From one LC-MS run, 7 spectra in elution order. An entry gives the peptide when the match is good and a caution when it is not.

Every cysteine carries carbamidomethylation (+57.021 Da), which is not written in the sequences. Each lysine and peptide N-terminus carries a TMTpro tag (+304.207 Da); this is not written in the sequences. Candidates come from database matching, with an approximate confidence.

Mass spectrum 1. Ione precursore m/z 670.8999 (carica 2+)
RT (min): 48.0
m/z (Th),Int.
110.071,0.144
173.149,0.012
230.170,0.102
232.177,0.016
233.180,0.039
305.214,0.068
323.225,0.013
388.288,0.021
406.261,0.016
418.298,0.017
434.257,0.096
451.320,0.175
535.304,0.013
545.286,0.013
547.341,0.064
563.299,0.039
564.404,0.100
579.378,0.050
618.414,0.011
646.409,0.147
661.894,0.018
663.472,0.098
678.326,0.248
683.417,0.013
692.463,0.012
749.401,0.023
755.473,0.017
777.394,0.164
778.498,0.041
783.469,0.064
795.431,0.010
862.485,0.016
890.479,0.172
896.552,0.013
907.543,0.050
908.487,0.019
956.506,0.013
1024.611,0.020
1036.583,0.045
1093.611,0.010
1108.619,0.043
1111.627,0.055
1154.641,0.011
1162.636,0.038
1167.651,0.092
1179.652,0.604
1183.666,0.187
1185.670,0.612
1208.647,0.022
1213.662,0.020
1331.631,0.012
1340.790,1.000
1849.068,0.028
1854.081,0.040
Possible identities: no reliable match

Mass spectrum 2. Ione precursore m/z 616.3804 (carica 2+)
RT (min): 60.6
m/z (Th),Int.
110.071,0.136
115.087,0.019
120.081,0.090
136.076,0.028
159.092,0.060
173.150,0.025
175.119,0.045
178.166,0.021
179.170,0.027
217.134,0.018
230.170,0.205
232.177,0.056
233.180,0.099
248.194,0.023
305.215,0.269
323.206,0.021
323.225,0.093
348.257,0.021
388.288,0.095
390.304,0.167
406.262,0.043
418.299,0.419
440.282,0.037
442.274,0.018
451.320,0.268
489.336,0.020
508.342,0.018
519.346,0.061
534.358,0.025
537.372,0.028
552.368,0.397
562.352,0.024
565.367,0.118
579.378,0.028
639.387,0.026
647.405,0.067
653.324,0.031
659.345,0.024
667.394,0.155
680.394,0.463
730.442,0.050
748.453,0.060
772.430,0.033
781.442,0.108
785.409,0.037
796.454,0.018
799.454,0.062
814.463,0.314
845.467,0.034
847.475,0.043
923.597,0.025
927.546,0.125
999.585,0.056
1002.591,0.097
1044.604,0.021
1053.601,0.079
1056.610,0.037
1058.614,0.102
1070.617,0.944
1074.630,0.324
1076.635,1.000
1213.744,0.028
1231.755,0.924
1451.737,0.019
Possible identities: no reliable match

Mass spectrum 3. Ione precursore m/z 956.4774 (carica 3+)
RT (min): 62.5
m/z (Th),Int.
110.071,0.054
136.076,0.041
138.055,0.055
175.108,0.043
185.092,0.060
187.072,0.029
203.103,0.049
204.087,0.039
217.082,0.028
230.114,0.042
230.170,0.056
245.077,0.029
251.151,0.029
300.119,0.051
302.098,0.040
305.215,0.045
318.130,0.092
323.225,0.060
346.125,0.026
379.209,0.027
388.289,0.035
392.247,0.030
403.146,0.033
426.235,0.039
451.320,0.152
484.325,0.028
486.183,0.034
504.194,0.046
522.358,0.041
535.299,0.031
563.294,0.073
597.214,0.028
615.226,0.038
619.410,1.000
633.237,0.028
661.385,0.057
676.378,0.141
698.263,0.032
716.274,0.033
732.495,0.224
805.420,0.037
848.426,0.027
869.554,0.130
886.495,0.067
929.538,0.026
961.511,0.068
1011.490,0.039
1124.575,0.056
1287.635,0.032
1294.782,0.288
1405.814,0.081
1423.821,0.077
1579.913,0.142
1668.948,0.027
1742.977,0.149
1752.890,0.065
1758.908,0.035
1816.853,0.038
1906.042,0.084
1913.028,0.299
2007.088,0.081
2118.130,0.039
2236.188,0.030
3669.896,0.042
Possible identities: unidentified

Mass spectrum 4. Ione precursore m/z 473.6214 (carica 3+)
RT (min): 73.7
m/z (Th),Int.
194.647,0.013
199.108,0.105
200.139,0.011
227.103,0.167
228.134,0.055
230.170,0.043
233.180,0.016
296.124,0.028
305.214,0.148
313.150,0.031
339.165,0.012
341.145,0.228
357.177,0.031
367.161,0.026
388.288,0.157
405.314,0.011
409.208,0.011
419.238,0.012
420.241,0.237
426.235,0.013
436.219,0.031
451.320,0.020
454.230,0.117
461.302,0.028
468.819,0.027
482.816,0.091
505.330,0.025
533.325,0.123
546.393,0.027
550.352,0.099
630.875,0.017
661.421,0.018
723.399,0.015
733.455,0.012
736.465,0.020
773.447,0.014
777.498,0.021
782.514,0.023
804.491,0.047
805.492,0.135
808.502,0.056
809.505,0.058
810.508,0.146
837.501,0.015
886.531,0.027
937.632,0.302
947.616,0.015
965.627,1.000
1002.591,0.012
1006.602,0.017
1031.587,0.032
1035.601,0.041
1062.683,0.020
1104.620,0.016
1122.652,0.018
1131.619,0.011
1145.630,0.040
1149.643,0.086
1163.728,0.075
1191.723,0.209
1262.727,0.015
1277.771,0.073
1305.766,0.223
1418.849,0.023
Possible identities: no reliable match

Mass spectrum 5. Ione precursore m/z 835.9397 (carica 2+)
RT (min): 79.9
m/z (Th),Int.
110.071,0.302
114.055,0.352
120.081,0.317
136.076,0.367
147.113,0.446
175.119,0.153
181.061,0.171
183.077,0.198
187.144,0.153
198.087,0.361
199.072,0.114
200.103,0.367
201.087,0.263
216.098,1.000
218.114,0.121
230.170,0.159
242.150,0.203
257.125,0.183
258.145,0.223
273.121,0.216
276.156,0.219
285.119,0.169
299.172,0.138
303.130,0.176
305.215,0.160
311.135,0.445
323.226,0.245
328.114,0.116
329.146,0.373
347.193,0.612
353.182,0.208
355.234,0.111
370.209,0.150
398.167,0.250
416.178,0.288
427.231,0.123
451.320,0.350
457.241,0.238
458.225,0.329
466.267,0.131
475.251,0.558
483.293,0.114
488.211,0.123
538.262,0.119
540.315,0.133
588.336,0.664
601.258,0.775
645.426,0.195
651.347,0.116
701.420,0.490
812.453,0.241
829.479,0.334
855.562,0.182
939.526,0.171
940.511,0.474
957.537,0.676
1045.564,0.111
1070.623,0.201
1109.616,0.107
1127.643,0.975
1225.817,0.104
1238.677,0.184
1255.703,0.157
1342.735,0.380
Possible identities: no reliable match

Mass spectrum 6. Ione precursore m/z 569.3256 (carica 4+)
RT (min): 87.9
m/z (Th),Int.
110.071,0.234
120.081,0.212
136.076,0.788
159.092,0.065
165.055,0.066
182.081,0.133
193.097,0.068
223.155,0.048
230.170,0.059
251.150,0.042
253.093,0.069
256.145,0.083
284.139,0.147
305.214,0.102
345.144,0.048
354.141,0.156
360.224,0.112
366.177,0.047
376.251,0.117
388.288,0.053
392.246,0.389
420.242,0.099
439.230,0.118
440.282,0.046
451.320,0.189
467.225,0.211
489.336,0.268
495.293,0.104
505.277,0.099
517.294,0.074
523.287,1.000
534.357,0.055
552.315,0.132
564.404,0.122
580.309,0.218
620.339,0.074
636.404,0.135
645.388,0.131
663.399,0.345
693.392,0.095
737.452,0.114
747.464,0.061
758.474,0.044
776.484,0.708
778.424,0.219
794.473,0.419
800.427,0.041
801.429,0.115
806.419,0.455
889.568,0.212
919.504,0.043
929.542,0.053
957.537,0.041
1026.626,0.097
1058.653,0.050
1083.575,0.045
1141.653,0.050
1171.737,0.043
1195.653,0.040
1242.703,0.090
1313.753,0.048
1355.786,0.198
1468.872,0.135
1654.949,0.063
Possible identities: unidentified

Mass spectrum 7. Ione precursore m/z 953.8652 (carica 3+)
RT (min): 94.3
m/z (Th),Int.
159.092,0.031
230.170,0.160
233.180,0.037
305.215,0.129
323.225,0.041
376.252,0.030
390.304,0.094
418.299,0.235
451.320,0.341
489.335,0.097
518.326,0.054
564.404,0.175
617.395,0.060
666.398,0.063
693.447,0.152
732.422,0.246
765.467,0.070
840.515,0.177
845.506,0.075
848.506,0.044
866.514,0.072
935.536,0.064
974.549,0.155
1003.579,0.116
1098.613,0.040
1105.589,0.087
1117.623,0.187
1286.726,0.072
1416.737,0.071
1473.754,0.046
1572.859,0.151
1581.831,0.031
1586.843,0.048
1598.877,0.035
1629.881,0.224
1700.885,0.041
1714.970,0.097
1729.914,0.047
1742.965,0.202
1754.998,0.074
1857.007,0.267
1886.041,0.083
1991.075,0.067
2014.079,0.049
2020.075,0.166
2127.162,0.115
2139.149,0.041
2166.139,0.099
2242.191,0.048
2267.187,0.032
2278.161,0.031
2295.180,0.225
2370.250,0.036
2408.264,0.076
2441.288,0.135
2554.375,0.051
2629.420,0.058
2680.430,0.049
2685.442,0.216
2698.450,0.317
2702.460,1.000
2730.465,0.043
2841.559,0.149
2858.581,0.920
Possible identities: no confident match

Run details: The sample derives from Rattus norvegicus. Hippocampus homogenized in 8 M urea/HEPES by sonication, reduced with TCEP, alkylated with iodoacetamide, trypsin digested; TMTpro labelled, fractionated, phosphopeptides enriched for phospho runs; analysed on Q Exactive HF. Sample conditions: material: hippocampus; time: young adult (8 weeks old at start); tmt mix: ethanol gavage and water gavage rats; fraction: 13. For digestion, trypsin was used. The experiment used Q Exactive HF as its mass spectrometer.